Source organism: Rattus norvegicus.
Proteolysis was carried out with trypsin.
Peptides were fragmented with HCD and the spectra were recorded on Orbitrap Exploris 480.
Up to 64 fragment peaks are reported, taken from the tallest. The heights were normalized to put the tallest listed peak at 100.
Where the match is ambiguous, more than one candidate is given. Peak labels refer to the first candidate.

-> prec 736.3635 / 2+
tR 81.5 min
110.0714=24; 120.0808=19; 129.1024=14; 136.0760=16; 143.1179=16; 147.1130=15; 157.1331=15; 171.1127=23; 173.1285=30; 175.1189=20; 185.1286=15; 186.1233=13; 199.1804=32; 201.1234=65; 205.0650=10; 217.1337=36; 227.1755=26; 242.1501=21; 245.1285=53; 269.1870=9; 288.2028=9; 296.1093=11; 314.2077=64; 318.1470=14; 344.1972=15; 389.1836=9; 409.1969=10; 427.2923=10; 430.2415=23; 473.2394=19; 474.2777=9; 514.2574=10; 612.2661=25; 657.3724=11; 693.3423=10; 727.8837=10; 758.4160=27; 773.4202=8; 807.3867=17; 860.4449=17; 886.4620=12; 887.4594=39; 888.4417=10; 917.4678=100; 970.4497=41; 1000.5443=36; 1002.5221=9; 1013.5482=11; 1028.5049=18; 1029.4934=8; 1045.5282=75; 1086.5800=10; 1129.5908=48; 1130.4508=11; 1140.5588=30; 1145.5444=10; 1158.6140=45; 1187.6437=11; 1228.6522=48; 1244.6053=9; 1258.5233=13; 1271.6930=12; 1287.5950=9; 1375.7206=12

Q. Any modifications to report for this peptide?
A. Yes. On the peptide: oxidation on M3 and methylthio (MMTS) blocking on C12.

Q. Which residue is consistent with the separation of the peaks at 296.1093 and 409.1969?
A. Observed 113.0876, residue mass 113.0841, matched to leucine or isoleucine (L/I).

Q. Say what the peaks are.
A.
- 147.1130: y1+
- 296.1093: y2+
- 409.1969: y3+
- 693.3423: y6+
- 807.3867: y7+
- 970.4497: y8+
- 1140.5588: y10+
- 1287.5950: y11+
- 185.1286: b2+
- 389.1836: b4+
- 129.1024: y1-H2O+
- 157.1331: a2+
- 318.1470: internal LM[Oxidation]G
- 136.0760: Imm-Y

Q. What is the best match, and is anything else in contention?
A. ALM[Oxidation]GLYNGQVLC[Methylthio]K [0.99]
Apparently also in the isolation window: SLLLQGSNEIELR (2+), giving y1+ 175.1189, b2+ 201.1234, y2+ 288.2028, b3+ 314.2077, b4+ 427.2923, y6+ 773.4202, y7+ 860.4449, y8+ 917.4678, y9+ 1045.5282, y10+ 1158.6140, y11+ 1271.6930